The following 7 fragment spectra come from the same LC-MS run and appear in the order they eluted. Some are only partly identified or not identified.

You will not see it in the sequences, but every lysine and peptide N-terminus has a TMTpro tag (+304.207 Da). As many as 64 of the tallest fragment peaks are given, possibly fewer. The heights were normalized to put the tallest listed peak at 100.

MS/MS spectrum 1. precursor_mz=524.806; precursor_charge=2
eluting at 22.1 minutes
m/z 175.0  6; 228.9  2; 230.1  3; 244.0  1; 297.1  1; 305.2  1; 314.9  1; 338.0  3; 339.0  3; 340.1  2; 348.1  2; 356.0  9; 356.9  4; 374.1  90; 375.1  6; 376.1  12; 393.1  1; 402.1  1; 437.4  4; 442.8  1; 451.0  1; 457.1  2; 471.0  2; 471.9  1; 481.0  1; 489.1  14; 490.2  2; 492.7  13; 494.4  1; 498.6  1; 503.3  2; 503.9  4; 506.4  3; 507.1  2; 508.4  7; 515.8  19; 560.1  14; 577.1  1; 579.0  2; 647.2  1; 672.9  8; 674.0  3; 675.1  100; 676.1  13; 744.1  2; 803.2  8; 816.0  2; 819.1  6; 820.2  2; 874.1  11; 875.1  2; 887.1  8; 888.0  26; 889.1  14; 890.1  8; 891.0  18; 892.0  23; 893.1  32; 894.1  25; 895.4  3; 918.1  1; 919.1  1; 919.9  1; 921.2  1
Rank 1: AIADQAR
Estimated confidence: 95%
Cleavages seen: 4 of 6
Marked peaks: y1 at 175.0; a1 at 348.1; y3-H2O at 356.0; y3 at 374.1; y3 13C at 375.1; b1 at 376.1; b2 or y4 at 489.1; prec-H2O++ at 515.8; b3 or y5 at 560.1; y6 at 672.9; y6 13C at 674.0; b4 at 675.1; b4 13C at 676.1; b5 at 803.2; b6 at 874.1; b6 13C at 875.1

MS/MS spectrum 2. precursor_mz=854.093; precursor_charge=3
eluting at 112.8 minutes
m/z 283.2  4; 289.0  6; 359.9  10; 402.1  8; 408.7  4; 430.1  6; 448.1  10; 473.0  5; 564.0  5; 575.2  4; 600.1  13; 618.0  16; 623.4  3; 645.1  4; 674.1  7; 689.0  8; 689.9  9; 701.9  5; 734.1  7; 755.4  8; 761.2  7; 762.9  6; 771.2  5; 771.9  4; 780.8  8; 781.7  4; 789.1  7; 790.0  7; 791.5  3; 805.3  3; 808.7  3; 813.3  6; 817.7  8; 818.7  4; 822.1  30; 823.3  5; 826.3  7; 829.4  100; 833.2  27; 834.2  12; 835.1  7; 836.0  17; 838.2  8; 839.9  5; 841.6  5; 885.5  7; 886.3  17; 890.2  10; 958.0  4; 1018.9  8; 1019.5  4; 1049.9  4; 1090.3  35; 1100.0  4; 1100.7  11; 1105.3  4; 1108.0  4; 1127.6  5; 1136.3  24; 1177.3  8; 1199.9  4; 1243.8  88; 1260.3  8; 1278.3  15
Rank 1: LGTGTVPSSYEINM[Oxidation]SGGDLANR with an M+1 precursor
Estimated confidence: 85%
Cleavages seen: 6 of 21
Marked peaks: y2 at 289.0; y3 at 359.9; b11-H2O++ at 689.9; b12++ at 755.4; y14++ at 771.9; b14++ at 886.3; b16++ at 958.0; b19++ at 1100.7; b20++ at 1136.3

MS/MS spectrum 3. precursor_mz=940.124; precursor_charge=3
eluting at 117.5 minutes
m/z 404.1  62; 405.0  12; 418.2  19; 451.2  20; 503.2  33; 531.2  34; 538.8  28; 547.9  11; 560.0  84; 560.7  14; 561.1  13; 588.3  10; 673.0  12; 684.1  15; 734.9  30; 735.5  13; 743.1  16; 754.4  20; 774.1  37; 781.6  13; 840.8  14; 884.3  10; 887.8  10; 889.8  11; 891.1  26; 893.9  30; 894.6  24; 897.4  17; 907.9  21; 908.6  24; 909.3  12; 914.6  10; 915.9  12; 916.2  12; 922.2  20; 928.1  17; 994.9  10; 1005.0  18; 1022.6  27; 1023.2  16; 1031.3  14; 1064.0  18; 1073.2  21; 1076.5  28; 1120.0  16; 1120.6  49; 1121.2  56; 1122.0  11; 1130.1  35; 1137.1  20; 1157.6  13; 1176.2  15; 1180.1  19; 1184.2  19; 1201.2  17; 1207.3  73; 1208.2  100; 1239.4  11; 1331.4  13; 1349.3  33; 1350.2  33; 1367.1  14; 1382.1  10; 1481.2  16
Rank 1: NEGETVAAYQTGNFQETLGVNDR with an M+1 precursor
Estimated confidence: 90%
Cleavages seen: 10 of 22
Marked peaks: y3 at 404.1; y3 13C at 405.0; y4 at 503.2; b2-NH3 at 531.2; b2 at 547.9; y5 at 560.0; b11++ at 734.9; y7 at 774.1; b14++ at 893.9; b6-H2O at 916.2; b16++ at 1022.6; y9 at 1031.3; b17-H2O++ at 1064.0; b17++ at 1073.2; b8 at 1076.5; b18-H2O++ at 1120.6; b20++ at 1207.3; b9 at 1239.4; y12 at 1349.3; y12 13C at 1350.2

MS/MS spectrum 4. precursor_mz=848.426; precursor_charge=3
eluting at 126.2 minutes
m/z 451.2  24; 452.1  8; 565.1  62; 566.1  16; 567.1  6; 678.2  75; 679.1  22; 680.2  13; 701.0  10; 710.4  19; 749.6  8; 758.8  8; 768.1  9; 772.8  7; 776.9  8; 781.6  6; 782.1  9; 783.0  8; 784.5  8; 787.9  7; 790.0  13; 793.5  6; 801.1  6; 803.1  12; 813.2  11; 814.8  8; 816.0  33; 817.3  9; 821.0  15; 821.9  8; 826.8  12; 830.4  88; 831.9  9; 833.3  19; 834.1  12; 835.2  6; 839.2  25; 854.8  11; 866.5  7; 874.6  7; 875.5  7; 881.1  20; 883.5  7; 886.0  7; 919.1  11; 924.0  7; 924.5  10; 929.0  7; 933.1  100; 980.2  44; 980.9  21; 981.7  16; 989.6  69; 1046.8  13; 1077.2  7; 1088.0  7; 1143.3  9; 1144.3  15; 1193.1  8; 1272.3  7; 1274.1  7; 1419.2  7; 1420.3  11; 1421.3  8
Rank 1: EGNDLFYEM[Oxidation]SDSGVINK with an M+1 precursor
Estimated confidence: 99%
Cleavages seen: 9 of 16
Marked peaks: y1 at 451.2; y1 13C at 452.1; y2 at 565.1; y2 13C at 566.1; y3 at 678.2; y3 13C at 679.1; b9++ at 710.4; y11-H2O++ at 772.8; y11++ at 782.1; y5-NH3 at 817.3; b5 at 833.3; y5 at 834.1; y5 13C at 835.2; b12++ at 854.8; b14++ at 933.1; b6 at 980.2; b15++ at 989.6; b7 at 1143.3; b8 at 1272.3

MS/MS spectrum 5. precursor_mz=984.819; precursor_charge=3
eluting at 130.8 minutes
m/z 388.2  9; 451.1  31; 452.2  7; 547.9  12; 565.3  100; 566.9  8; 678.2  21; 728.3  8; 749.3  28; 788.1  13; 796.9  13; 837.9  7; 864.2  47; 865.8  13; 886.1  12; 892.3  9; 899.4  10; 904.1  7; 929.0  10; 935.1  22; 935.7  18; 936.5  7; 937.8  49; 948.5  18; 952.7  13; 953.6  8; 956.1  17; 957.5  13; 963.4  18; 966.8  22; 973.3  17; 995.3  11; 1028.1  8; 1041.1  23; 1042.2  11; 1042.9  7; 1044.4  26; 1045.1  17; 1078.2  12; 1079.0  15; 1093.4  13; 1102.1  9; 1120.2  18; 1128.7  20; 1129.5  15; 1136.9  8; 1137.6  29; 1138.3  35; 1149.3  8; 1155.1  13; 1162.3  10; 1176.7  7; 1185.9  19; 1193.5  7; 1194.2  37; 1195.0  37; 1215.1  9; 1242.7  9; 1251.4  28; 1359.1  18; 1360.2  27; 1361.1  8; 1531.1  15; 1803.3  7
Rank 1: M[Oxidation]NFGN[Deamidated]GVNGFGNGSQADVDALNK with an M+1 precursor
Estimated confidence: 55%
Lower-ranked matches: M[Oxidation]NFGNGVN[Deamidated]GFGNGSQADVDALNK with an M+1 precursor (15%); M[Oxidation]NFGNGVNGFGN[Deamidated]GSQADVDALNK with an M+1 precursor (10%); M[Oxidation]N[Deamidated]FGNGVNGFGNGSQADVDALNK with an M+1 precursor (5%)
Organism: Bacillus phage
Marked peaks, assuming the first: y1 at 451.1; y1 13C at 452.2; y2 at 565.3; y3 at 678.2; y4 at 749.3; y13++ at 796.9; b14++ at 837.9; y5 at 864.2; y15++ at 899.4; b16++ at 937.8; y16++ at 956.1; y6 at 963.4; b17++ at 995.3; b18++ at 1044.4; b19++ at 1102.1; y20++ at 1120.2; b20++ at 1137.6; b8-NH3 at 1138.3; y21++ at 1193.5; b21++ at 1194.2; b22++ at 1251.4

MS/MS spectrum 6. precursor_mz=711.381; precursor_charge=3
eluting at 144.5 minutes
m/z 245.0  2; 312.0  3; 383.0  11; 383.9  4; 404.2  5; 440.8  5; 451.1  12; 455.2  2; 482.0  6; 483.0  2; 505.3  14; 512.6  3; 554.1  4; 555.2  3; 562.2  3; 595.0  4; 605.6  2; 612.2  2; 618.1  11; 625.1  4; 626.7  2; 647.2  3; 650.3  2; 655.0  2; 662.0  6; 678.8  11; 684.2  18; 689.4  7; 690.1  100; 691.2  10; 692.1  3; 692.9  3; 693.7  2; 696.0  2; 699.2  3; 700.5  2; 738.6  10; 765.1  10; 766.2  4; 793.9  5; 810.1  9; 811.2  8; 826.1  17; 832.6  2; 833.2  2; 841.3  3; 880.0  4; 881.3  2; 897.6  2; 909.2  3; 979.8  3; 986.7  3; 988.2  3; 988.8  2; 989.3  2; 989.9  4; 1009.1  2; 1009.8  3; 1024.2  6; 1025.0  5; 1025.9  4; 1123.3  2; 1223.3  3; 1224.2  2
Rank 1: VTLM[Oxidation]DEVDVTNLVAHR
Estimated confidence: 99%
Cleavages seen: 12 of 15
Marked peaks: y2 at 312.0; y3 at 383.0; y3 13C at 383.9; b1 at 404.2; y4 at 482.0; y4 13C at 483.0; y9++ at 512.6; y10++ at 562.2; y5 at 595.0; b8++ at 612.2; b3 at 618.1; y11++ at 626.7; y12++ at 684.2; b4 at 765.1; b4 13C at 766.2; y7 at 810.1; b12++ at 826.1; y8 at 909.2; y9 at 1024.2; y9 13C at 1025.0; y10 at 1123.3; b8 at 1223.3; b8 13C at 1224.2

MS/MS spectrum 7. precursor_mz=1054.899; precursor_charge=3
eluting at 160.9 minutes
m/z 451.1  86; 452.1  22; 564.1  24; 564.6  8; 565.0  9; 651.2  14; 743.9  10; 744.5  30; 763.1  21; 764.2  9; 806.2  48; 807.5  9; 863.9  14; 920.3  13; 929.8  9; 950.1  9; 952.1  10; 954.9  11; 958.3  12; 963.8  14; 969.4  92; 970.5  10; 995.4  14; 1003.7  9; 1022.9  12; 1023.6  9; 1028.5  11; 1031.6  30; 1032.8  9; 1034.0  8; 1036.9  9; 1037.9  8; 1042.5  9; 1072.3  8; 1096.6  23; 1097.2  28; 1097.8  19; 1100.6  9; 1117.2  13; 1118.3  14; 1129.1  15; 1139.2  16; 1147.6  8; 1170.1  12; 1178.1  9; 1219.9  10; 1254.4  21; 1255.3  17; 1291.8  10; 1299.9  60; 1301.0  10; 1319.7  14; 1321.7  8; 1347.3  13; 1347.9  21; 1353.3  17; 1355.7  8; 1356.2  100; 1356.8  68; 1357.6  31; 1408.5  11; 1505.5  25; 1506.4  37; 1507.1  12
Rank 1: NTTAATGPVTTSVSTDVDGIYNQIK with an M+1 precursor
Estimated confidence: 98%
Cleavages seen: 11 of 24
Marked peaks: y1 at 451.1; y1 13C at 452.1; y2 at 564.1; b5 at 763.1; b5 13C at 764.2; y4 at 806.2; y5 at 969.4; y5 13C at 970.5; y16++ at 1022.9; b19-H2O++ at 1031.6; y17++ at 1072.3; b20++ at 1097.2; b9 at 1117.2; y7 at 1139.2; y8 at 1254.4; y8 13C at 1255.3; b23++ at 1299.9; y23++ at 1321.7; b24++ at 1356.2; b13 at 1505.5

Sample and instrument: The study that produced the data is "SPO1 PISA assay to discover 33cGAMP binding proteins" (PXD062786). The sample derives from Bacillus phage SPO1. Digestion of the proteins employed trypsin. Data were collected with CID fragmentation on Orbitrap Eclipse. Fragments were measured at unit resolution, so match them within 0.5 m/z.